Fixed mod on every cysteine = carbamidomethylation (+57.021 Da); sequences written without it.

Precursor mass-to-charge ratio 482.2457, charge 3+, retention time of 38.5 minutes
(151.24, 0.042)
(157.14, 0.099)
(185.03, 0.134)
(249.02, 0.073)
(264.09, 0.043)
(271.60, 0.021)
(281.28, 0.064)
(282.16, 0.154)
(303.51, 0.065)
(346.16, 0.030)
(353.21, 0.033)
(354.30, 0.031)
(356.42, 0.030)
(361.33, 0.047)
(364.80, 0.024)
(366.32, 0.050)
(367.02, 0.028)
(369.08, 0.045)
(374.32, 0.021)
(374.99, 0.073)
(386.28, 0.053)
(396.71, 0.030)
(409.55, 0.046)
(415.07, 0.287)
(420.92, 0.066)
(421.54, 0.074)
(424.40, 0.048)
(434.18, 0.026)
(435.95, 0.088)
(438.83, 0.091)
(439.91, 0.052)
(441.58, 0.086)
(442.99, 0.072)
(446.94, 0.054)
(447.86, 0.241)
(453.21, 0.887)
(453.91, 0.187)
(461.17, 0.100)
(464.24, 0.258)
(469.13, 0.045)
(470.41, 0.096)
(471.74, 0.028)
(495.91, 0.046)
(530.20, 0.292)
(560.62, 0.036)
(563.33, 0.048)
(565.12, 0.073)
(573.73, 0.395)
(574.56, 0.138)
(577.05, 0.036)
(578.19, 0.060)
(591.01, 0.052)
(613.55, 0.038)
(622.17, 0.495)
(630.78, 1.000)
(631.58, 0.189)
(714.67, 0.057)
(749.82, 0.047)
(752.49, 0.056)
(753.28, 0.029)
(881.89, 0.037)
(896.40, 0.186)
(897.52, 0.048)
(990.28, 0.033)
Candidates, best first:
1. SPNSYFGELFKR: near certain
Formula: C67H97N17O19
Monoisotopic mass: 1443.7147 Da
Precursor error: +0.4 ppm
Explained intensity: 56%
Bonds covered: 6 of 11
Protein: RpiR family transcriptional regulator (C8U37_11412, A0A2T5IHF0)
Taxon: Trichococcus patagoniensis
Observed mass: 1443.715 Da
Interpreted peaks:
a(2) or y(1)-H2O	157.14
b(2)	185.03
b(3)-NH3 or y(4)++	282.16
b(4)	386.28
y(10)-H2O+++	415.07
b(8)++	441.58
y(11)+++	453.21
y(8)++	530.20
y(4)	563.33
y(9)++	573.73
y(10)-H2O++ or y(10)-NH3++	622.17
y(10)++	630.78
y(7)	896.40
y(7) M+1	897.52

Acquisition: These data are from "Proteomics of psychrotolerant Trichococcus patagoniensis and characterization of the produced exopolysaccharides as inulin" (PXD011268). Derived from Trichococcus patagoniensis. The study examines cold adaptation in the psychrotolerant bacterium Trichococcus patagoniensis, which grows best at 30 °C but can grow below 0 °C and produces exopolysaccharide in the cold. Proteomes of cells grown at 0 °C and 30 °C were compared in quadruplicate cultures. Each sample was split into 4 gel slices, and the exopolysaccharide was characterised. Protein cleavage by trypsin. For these measurements the instrument was LTQ Orbitrap and fragmentation was done by CID. Fragment tolerance: 0.5 m/z.